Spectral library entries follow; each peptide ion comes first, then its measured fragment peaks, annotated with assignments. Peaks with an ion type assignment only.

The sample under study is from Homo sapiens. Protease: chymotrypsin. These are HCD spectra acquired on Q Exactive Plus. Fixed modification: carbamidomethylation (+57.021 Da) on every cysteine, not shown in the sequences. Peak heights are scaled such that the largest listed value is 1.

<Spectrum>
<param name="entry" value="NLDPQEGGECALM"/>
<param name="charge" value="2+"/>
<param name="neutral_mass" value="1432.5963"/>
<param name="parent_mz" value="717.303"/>
<mzs>101.0711 102.0553 104.0531 133.0430 150.0582 200.1391 211.1077 228.1342 244.0929 263.1417 326.1342 343.1596 345.1581 347.1025 355.1627 568.2716 598.2448 697.3145 940.3931 1100.4331 1154.4353 1171.4666</mzs>
<intensities>0.16 0.27 0.28 0.41 0.86 0.46 0.30 1.00 0.12 0.68 0.13 0.47 0.11 0.09 0.44 0.20 0.27 0.36 0.32 0.19 0.12 0.63</intensities>
<assignment>"Q immonium" "E immonium" "M immonium" "C(cam) immonium" "y1" "a2" "b2-NH3" "b2" "int. EGG" "y2" "b3-NH3" "b3" "int. CAL" "int. GEC" "int. PQE" "b5" "int. PQEGGE" "b6" "b9" "b10" "b11-NH3" "b11"</assignment>
</Spectrum>
Probability correct: 99%

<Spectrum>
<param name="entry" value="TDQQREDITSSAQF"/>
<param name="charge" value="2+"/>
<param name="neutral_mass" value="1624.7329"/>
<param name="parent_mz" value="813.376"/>
<mzs>101.0712 102.0553 120.0809 166.0864 189.0872 217.0811 276.1351 277.1161 287.1340 294.1453 348.1540 374.1656 485.2148 535.2422 544.2522 578.7616 622.2797 622.7744 629.2941 804.3575 873.3718 986.4615 1070.4824 1087.4906 1156.5087 1261.5580 1332.6165</mzs>
<intensities>0.39 0.14 0.69 0.25 0.13 0.67 1.00 1.00 0.23 0.61 0.25 0.18 0.14 0.21 0.40 0.15 0.14 0.17 0.22 0.18 0.63 0.71 0.23 0.36 0.26 0.30 0.72</intensities>
<assignment>"Q immonium" "E immonium" "F immonium" "y1" "a2" "b2" "y2-H2O" "y2-NH3" "int. SAQ" "y2" "y3-NH3" "int. SSAQ" "b8-NH3^2+" "b9-H2O^2+" "b9^2+" "b10-H2O^2+" "y6-H2O" "b11-NH3^2+" "b5" "parent-H2O^2+" "b7" "b8" "b9-NH3" "b9" "b10-H2O" "b11" "b12"</assignment>
</Spectrum>
Probability correct: 99%

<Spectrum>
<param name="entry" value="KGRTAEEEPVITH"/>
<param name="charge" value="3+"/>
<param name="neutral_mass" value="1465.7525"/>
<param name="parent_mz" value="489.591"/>
<mzs>102.0553 110.0715 129.0655 155.0811 156.0766 169.1334 173.0917 197.1283 201.0867 215.1391 239.1142 241.0819 257.1240 259.0913 283.6681 310.2126 313.6677 322.1801 370.2084 378.1869 386.7014 411.2606 442.2163 442.7093 451.2211 469.2780 483.5840 483.9152 491.2350 499.7476 540.2789 540.7717 548.3167 549.2806 566.3296 625.3377 626.3254 643.3584 660.8271 669.8300 677.3569 695.3792 754.3738 755.3643 772.3938 873.4423 883.4186 884.4092 901.4351 1080.5343 1097.5609</mzs>
<intensities>0.33 0.48 0.03 0.04 1.00 0.14 0.05 0.19 0.09 0.04 0.17 0.04 0.57 0.06 0.61 0.07 0.11 0.09 0.29 0.23 0.13 0.11 0.06 0.19 0.28 0.17 0.05 0.15 0.12 0.27 0.04 0.08 0.04 0.18 0.47 0.03 0.11 0.07 0.04 0.11 0.06 0.03 0.03 0.15 0.15 0.07 0.03 0.14 0.28 0.03 0.08</intensities>
<assignment>"E immonium" "H immonium" "y2^2+" "int. TA-H2O" "y1" "int. PV-CO" "int. TA" "int. PV" "int. AE" "int. IT" "y2-H2O" "int. EE-H2O" "y2" "int. EE" "y5^2+" "int. PVI" "b6-NH3^2+" "b6^2+" "y3" "b7-NH3^2+" "b7^2+" "int. PVIT" "b8-H2O^2+" "b8-NH3^2+" "b8^2+" "y4" "parent-H2O^3+" "parent-NH3^3+" "b9-NH3^2+" "b9^2+" "b10-H2O^2+" "b10-NH3^2+" "y5-H2O" "b10^2+" "y5" "b6-H2O" "b6-NH3" "b6" "y12-H2O^2+" "y12^2+" "y6-H2O" "y6" "b7-H2O" "b7-NH3" "b7" "a8" "b8-H2O" "b8-NH3" "b8" "b10-NH3" "b10"</assignment>
</Spectrum>
Probability correct: 99%